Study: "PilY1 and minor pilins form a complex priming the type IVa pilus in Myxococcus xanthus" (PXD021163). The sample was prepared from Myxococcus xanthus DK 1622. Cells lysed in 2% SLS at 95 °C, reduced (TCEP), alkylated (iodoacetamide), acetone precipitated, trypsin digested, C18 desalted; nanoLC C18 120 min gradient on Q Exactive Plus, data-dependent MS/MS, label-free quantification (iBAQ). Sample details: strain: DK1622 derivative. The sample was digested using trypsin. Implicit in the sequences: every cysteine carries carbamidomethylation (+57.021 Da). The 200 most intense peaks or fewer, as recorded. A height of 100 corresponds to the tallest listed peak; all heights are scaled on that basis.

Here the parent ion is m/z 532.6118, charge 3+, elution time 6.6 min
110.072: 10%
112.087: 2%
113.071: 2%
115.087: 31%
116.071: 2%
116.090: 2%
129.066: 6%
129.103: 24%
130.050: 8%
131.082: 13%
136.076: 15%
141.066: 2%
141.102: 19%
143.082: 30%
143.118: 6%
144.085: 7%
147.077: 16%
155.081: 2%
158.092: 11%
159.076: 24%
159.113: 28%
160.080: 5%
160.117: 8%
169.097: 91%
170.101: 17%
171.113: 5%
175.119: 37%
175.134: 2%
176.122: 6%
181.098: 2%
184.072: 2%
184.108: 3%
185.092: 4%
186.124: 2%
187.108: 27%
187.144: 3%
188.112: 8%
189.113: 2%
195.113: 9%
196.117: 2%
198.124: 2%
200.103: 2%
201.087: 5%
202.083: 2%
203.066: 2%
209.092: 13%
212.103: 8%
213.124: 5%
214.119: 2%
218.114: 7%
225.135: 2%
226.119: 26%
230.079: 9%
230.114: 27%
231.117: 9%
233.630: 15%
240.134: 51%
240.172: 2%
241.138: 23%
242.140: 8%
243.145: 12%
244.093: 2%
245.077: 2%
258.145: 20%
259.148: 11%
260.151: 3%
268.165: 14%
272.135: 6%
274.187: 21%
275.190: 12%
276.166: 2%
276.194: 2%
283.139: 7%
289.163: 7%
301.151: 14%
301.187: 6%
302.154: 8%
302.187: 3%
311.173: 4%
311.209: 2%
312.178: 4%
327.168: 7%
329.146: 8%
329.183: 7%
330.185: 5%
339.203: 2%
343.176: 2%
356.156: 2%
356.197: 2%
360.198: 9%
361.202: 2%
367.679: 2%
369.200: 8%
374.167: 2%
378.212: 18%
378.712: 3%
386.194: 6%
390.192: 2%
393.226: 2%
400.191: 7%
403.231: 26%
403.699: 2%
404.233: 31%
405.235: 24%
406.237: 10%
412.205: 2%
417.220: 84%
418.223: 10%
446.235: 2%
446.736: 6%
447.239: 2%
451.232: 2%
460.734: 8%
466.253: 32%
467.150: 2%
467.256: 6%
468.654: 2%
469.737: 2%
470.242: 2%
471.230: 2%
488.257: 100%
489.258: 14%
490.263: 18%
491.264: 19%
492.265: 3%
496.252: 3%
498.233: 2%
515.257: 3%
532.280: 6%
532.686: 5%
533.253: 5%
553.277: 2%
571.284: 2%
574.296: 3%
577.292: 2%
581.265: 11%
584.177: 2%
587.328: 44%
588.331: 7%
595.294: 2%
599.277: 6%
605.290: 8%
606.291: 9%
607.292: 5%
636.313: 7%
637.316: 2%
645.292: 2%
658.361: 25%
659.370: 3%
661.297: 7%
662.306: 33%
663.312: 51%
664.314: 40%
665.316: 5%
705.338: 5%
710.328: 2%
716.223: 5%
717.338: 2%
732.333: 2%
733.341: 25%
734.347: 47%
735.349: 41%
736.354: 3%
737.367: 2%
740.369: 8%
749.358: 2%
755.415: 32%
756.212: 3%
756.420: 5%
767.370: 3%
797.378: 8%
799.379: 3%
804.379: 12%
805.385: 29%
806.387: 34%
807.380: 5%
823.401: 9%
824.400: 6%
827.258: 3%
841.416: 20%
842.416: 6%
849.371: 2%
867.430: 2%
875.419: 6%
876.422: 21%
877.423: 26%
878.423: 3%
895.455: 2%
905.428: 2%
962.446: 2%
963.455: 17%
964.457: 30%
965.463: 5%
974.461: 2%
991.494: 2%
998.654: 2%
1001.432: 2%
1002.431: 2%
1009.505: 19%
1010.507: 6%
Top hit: NKPQTGGGTPAVAGAGGR [0.98]
Elemental formula: C65H110N24O23
Precursor mass error: -2.5 ppm
Share of listed intensity explained: 28%
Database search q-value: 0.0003
Protein: Membrane protein insertase YidC (yidC, Q1CVG1)
Residues: 584-601
Protein's organism: Myxococcus xanthus
Measured neutral mass: 1594.814 Da
Residues whose order the peaks leave open: N1-K2, P3-G8
Peak identities:
mz,ion
112.087,Imm-R-NH3
113.071,b2-H2O++
158.092,y1-NH3+
175.119,y1+
176.122,y1+ 13C
200.103,internal AGA
225.135,b2-H2O+
226.119,b2-NH3+
243.145,b2+
268.165,internal PAV
272.135,y3-NH3+
289.163,y3+
327.168,internal PQT
339.203,internal PAVA
343.176,y4-NH3+
360.198,y4+
361.202,y4+ 13C
378.212,y9++
378.712,y9++ 13C
400.191,y5-NH3+
412.205,b9-H2O++
417.220,y5+
418.223,y5+ 13C
451.232,b4-NH3+
460.734,b10-H2O++
469.737,b10++
470.242,b10++ 13C
471.230,y6-NH3+
488.257,y6+
489.258,y6+ 13C
496.252,b11-H2O++
498.233,internal PQTGGG
587.328,y7+
588.331,y7+ 13C
658.361,y8+
659.370,y8+ 13C
740.369,b8+
755.415,y9+
756.420,y9+ 13C
823.401,b9-H2O+
824.400,b9-H2O+ 13C
841.416,b9+
842.416,b9+ 13C
991.494,b11-H2O+
1009.505,b11+
1010.507,b11+ 13C